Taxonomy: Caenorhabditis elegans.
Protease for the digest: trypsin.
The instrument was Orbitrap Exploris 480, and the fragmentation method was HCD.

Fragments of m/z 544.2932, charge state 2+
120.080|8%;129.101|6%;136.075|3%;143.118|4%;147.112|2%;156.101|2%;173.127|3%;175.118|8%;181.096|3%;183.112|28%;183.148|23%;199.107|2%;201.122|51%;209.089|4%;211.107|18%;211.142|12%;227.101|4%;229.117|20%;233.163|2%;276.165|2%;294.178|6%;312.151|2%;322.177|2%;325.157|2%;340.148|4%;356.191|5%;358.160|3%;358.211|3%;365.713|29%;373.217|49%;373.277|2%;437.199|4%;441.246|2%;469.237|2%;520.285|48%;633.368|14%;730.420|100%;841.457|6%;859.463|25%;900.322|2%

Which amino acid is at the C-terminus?
Arginine, symbol R.

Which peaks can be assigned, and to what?
175.118: y1, 276.165: y2, 373.217: y3, 520.285: y4, 633.368: y5, 730.420: y6, 365.713: y6^2, 859.463: y7, 229.117: b2, 358.160: b3, 356.191: y3-17, 841.457: y7-18, 211.107: b2-18, 340.148: b3-18, 437.199: b4-18, 201.122: a2, 181.096: internal PT-18, 183.148: internal PI-28, 199.107: internal PT, 209.089: internal EP-18, 211.142: internal PI, 227.101: internal EP, 358.211: internal PIF, 120.080: imm(F)

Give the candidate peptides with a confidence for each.
EVEPIFPTR [99%]